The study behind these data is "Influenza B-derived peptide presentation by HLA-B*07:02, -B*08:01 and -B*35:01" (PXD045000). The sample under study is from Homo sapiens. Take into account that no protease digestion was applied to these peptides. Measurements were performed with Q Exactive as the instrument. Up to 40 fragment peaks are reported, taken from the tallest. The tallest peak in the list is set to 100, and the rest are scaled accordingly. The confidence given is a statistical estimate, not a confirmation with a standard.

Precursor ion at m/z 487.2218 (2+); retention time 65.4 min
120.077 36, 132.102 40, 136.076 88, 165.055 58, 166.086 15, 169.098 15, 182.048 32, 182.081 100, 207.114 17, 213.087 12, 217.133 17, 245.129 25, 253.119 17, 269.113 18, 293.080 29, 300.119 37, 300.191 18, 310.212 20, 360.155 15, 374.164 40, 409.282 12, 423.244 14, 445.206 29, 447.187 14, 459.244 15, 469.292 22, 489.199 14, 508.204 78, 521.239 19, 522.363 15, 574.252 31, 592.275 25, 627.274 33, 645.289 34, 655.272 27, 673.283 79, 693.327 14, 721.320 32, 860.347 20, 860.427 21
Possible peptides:
1. FPFEAEAY, 0.99
Modified residues: none; Chemical formula: C48H60N8O14; Monoisotopic mass: 972.4229 Da; Share of listed intensity explained: 36%; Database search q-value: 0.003; Protein's organism: Homo sapiens; Neutral mass: 972.429 Da
Fragment matches: 182.08 = y(1), 253.12 = y(2), 245.13 = b(2), 521.24 = b(4), 592.28 = b(5), 721.32 = b(6), 217.13 = a(2), 693.33 = a(6), 445.21 = internal-PFEA, 574.25 = internal-PFEAE, 645.29 = internal-PFEAEA, 136.08 = immonium Y